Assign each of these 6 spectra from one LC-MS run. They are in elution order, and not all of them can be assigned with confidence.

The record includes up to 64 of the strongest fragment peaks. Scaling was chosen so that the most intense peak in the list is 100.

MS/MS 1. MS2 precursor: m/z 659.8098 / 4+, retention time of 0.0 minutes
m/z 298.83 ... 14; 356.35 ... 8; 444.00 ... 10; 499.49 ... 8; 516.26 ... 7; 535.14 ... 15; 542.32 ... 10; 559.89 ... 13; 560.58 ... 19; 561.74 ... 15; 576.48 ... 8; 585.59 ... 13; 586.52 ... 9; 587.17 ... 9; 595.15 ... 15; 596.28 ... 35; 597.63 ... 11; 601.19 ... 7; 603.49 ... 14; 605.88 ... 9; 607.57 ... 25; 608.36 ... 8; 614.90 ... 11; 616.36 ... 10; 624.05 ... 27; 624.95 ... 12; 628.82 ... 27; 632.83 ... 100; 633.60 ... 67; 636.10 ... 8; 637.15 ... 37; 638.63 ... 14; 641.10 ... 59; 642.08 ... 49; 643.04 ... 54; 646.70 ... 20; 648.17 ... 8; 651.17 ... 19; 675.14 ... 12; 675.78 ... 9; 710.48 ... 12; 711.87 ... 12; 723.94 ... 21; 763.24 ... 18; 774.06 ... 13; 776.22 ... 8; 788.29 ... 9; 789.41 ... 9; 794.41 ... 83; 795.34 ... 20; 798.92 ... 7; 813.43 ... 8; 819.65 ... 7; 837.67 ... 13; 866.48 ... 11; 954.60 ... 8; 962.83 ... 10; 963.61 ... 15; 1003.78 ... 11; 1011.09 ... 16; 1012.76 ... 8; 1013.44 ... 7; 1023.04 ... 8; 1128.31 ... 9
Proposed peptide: unassigned
Precursor neutral mass: 2635.210 Da

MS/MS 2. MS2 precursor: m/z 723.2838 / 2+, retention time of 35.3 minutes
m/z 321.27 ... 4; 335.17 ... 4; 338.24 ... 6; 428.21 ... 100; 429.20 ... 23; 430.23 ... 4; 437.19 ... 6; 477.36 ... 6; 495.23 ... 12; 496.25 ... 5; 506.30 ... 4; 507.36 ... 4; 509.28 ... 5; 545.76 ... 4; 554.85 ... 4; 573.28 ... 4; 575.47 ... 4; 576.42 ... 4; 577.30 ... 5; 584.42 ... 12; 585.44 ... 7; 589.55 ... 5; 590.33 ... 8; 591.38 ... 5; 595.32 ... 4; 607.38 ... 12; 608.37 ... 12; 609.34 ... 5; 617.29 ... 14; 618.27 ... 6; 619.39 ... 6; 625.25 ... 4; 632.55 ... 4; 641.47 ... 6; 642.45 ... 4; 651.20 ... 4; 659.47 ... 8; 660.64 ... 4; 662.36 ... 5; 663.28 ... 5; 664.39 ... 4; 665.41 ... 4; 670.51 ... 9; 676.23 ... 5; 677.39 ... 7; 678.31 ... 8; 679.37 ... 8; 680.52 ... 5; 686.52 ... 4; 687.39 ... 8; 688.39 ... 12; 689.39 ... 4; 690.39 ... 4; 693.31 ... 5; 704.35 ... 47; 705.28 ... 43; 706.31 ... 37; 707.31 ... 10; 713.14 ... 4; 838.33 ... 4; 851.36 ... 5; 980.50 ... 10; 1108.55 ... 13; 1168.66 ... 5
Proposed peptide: none found
Precursor neutral mass: 1444.553 Da

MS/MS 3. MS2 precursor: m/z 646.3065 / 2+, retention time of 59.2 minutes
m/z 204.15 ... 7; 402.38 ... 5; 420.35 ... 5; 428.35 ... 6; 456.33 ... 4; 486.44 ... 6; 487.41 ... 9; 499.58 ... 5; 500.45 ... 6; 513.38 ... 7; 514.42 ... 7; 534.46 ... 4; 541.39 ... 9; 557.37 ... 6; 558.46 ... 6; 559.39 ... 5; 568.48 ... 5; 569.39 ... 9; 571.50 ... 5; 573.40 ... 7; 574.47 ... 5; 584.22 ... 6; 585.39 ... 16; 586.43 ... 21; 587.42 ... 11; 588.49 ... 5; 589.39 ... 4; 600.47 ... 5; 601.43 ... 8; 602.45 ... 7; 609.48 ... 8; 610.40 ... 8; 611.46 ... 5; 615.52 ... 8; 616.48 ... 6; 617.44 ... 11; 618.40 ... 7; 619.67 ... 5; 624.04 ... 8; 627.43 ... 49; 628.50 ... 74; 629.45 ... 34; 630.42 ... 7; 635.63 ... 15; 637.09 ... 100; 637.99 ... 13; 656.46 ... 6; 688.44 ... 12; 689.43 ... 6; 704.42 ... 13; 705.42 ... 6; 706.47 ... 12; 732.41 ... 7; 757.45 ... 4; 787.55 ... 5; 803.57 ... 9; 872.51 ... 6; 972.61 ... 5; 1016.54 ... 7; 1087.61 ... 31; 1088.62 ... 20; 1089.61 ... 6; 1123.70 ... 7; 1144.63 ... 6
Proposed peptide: KGEDGKGNGEDGK picked at isotope +1
Certainty: 35%
Precursor neutral mass: 1290.598 Da (M+1 peak)
Identified fragments:
| m/z | ion |
|---|---|
| 204.15 | y2 |
| 402.38 | a4 |
| 487.41 | b5 |
| 601.43 | y6-H2O |
| 615.52 | b6 |
| 637.09 | precursor-H2O++ |
| 787.55 | y8-NH3 |
| 972.61 | b10 |
| 1087.61 | b11 |
| 1088.62 | b11 M+1 |

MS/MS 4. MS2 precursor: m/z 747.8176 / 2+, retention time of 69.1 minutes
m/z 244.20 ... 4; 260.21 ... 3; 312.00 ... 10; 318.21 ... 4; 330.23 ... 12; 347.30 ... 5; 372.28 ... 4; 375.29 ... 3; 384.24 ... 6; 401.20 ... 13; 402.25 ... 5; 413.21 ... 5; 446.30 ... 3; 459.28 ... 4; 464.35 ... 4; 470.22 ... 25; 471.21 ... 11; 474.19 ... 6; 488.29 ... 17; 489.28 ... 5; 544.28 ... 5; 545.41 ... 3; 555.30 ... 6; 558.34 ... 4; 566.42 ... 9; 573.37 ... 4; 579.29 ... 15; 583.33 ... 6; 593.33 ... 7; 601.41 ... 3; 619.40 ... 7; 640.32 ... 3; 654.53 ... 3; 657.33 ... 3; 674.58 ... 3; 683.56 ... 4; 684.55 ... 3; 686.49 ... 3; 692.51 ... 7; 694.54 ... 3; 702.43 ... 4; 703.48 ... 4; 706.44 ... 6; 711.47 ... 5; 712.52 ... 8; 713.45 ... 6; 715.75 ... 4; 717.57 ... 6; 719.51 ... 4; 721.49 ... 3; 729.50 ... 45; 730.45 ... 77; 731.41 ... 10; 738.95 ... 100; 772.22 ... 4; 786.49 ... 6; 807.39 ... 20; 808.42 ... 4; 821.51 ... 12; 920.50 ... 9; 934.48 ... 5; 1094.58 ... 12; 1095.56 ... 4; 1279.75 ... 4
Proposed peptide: unassigned
Precursor neutral mass: 1493.621 Da

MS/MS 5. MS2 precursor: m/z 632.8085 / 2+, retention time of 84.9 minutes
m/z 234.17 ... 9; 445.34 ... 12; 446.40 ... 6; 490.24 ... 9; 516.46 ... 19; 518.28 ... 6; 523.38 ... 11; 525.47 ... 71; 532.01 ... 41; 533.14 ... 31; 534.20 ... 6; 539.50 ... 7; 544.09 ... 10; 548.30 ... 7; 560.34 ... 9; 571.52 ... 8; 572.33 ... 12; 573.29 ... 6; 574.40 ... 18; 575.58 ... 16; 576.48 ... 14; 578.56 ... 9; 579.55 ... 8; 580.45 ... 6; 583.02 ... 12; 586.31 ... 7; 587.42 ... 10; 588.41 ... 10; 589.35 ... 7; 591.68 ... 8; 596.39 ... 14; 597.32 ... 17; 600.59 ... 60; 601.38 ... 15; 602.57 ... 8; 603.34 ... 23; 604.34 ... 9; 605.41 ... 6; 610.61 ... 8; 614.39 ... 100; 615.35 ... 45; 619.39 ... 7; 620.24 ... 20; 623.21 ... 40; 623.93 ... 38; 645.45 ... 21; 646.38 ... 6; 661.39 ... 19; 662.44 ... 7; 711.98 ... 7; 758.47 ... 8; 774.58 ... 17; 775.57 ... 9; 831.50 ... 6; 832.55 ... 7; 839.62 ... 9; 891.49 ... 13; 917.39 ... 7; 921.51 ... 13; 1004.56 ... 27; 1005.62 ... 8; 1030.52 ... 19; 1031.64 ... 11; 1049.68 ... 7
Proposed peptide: DVQM(ox)LQDAISK picked at isotope +1
Certainty: 80%
Close rivals: DVQ(deam)M(ox)LQDAISK (5%)
Protein: Hsp90 co-chaperone Cdc37 (CDC37, Q16543)
Precursor neutral mass: 1263.602 Da (M+1 peak)
Identified fragments for the first candidate:
| m/z | ion |
|---|---|
| 234.17 | y2 |
| 490.24 | b4 |
| 525.47 | y9++ |
| 586.31 | b5-NH3 |
| 603.34 | b5 |
| 604.34 | b5 M+1 |
| 623.21 | precursor-H2O++ |
| 661.39 | y6 |
| 662.44 | y6 M+1 |
| 774.58 | y7 |
| 775.57 | y7 M+1 |
| 917.39 | b8 |
| 921.51 | y8 |
| 1030.52 | b9 |
| 1031.64 | b9 M+1 |
| 1049.68 | y9 |

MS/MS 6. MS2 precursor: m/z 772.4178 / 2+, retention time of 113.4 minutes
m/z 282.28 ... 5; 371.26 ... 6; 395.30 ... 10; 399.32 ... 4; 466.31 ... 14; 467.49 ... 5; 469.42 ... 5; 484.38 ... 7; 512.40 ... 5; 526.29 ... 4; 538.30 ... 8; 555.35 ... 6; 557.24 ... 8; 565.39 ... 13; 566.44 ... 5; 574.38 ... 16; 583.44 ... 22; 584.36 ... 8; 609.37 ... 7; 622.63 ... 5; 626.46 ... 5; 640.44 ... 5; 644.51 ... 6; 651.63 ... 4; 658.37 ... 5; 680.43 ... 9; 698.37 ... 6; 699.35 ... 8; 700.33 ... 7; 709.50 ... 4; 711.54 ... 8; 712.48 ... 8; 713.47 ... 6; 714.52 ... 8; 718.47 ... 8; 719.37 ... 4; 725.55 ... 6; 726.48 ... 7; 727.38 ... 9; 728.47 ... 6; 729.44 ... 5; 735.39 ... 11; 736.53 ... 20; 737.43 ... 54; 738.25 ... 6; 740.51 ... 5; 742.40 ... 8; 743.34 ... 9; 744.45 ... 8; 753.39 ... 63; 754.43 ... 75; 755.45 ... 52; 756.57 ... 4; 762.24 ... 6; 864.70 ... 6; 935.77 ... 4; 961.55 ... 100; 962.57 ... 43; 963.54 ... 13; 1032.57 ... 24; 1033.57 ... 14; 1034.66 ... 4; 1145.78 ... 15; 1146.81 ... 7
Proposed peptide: VSLVLAPALAAC(pam)GC(cam)K
Certainty: 65%
Precursor neutral mass: 1542.821 Da
Identified fragments:
| m/z | ion |
|---|---|
| 282.28 | b3-H2O |
| 371.26 | a4 |
| 399.32 | b4 |
| 484.38 | a5 |
| 512.40 | b5 |
| 538.30 | y4 |
| 565.39 | b6-H2O |
| 583.44 | b6 |
| 584.36 | b6 M+1 |
| 609.37 | y5 |
| 680.43 | y6 or b7 |
| 864.70 | b9 |
| 935.77 | b10 |
| 961.55 | y9 |
| 962.57 | y9 M+1 |
| 1032.57 | y10 |
| 1033.57 | y10 M+1 |
| 1145.78 | y11 |
| 1146.81 | y11 M+1 |

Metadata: In terms of species, the sample is from Homo sapiens. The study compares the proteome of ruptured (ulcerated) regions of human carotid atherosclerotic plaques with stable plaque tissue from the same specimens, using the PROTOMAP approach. Experimental condition: material: carotid atherosclerotic plaque tissue; clinical group: carotid atherosclerosis; method: SDS-PAGE in-gel tryptic digest, label-free LC-MS/MS; fraction: gel band 11. For digestion, trypsin was used. Frag. method: CID. Expect fragment mass errors of up to 0.5 m/z.